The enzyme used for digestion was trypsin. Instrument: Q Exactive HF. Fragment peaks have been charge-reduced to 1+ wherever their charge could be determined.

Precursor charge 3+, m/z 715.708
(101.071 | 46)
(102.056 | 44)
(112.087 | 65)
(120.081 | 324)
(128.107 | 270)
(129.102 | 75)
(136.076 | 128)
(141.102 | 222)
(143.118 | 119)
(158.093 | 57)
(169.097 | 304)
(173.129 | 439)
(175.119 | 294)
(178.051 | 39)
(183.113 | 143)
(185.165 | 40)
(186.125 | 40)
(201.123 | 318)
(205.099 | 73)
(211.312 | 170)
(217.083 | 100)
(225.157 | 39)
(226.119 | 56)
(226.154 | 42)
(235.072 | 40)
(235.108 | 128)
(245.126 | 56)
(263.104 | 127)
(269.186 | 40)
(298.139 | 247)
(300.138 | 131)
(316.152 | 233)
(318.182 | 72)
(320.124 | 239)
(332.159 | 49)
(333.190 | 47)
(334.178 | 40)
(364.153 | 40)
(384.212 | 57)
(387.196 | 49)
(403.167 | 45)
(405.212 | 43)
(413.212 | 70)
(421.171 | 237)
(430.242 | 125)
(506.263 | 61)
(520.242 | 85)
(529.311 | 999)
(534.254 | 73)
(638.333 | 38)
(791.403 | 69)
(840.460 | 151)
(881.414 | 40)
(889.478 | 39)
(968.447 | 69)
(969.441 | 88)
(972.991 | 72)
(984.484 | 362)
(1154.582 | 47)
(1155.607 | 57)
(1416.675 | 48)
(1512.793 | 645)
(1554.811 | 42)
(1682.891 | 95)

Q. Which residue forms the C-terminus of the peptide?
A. Arginine (R).

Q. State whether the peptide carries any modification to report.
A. Modifications to report: none.

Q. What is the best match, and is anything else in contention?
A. VTDFGIPAYQGRPVDVPASR, 99%

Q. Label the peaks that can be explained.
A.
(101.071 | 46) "imm. Q"
(102.056 | 44) "unknown"
(112.087 | 65) "imm. R-NH3"
(120.081 | 324) "imm. F"
(128.107 | 270) "unknown"
(129.102 | 75) "unknown"
(136.076 | 128) "imm. Y"
(141.102 | 222) "int(PA-CO)"
(143.118 | 119) "unknown"
(158.093 | 57) "y1-NH3"
(169.097 | 304) "int(PA)"
(173.129 | 439) "a2"
(175.119 | 294) "y1"
(178.051 | 39) "unknown"
(183.113 | 143) "b2-H2O"
(185.165 | 40) "unknown"
(186.125 | 40) "unknown"
(201.123 | 318) "b2"
(205.099 | 73) "int(FG)"
(211.312 | 170) "unknown"
(217.083 | 100) "int(TD)"
(225.157 | 39) "unknown"
(226.119 | 56) "unknown"
(226.154 | 42) "unknown"
(235.072 | 40) "unknown"
(235.108 | 128) "int(AY)"
(245.126 | 56) "y2-NH3"
(263.104 | 127) "int(DF)"
(269.186 | 40) "unknown"
(298.139 | 247) "b3-H2O"
(300.138 | 131) "unknown"
(316.152 | 233) "b3"
(318.182 | 72) "int(FGI)"
(320.124 | 239) "int(DFG)"
(332.159 | 49) "int(PAY)"
(333.190 | 47) "y3"
(334.178 | 40) "unknown"
(364.153 | 40) "int(TDF)"
(384.212 | 57) "unknown"
(387.196 | 49) "unknown"
(403.167 | 45) "unknown"
(405.212 | 43) "unknown"
(413.212 | 70) "y4-NH3"
(421.171 | 237) "int(TDFG)"
(430.242 | 125) "y4"
(506.263 | 61) "unknown"
(520.242 | 85) "b5"
(529.311 | 999) "y5"
(534.254 | 73) "unknown"
(638.333 | 38) "unknown"
(791.403 | 69) "unknown"
(840.460 | 151) "y8"
(881.414 | 40) "unknown"
(889.478 | 39) "unknown"
(968.447 | 69) "unknown"
(969.441 | 88) "unknown"
(972.991 | 72) "unknown"
(984.484 | 362) "unknown"
(1154.582 | 47) "unknown"
(1155.607 | 57) "unknown"
(1416.675 | 48) "unknown"
(1512.793 | 645) "y14"
(1554.811 | 42) "unknown"
(1682.891 | 95) "y16"

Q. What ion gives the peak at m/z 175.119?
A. The ion observed at m/z 175.119 is y1. It represents the last residue (R), charge 1+.

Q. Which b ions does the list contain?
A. b2, b3 and b5.

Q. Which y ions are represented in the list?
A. y1, y3, y4, y5, y8, y14 and y16.